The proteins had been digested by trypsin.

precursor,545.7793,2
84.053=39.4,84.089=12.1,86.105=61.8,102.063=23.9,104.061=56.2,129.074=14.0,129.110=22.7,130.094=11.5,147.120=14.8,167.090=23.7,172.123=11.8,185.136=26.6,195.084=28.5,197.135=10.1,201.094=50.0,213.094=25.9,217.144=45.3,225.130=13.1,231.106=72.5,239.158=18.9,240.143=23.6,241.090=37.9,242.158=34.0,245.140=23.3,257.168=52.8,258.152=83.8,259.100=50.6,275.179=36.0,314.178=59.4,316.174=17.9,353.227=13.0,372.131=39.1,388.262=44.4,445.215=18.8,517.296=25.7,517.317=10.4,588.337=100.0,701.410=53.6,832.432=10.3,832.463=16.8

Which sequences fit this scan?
{"EEMLAEIQK": 0.99}

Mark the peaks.
388.262 = y3; 517.296 = y4; 588.337 = y5; 701.410 = y6; 832.463 = y7

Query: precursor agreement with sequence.
The calculated value is m/z 545.7761, and the resulting error is +5.9 ppm.

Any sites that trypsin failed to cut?
No missed sites.